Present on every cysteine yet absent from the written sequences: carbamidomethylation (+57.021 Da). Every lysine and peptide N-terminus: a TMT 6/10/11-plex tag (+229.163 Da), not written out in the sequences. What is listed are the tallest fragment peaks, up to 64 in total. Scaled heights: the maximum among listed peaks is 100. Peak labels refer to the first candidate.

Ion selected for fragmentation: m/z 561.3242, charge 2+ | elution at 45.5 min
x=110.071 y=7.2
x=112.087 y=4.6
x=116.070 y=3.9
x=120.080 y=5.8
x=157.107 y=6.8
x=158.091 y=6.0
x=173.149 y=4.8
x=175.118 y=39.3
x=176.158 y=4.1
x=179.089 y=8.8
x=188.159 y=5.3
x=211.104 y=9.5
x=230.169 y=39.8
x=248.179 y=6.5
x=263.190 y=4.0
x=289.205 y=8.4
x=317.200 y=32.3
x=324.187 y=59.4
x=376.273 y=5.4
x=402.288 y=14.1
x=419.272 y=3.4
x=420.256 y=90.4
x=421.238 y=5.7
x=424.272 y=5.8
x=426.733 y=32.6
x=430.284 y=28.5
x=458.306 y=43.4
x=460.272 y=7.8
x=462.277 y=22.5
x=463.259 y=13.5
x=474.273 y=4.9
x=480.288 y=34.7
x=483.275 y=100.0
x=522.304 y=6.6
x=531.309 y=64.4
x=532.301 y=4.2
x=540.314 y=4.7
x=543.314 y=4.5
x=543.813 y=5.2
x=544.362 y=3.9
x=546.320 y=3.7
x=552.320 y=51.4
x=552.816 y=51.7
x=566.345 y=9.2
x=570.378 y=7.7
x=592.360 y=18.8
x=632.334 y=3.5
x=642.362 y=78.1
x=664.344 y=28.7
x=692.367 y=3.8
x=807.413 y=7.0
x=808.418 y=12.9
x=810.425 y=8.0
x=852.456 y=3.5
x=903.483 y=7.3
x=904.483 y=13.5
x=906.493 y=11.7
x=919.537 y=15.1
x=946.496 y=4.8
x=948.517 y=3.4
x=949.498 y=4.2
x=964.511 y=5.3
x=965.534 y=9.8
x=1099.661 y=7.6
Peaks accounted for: 112.087 is R-NH3 immonium, 157.107 is y1-H2O, 158.091 is y1-NH3, 175.118 is y1, 230.169 is tag ion, 289.205 is a1, 317.200 is b1, 402.288 is a2, 430.284 is b2, 458.306 is y4, 552.320 is prec-H2O²⁺, 552.816 is prec-NH3²⁺, 664.344 is b4, 692.367 is y6
Top candidate: SLPDLGLR with a sodium ion in place of a proton (+21.982 Da); the site is not settled (confidence 90%)

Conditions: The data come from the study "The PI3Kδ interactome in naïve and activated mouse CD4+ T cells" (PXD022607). Species: Mus musculus. Sample conditions: material: CD4+ T cell blasts; extract: streptavidin affinity purification; mixed: p110δ-AviTag vs control pull-down, unstimulated vs TCR-stimulated. Digestion was done with trypsin. These are HCD spectra acquired on Q Exactive Plus.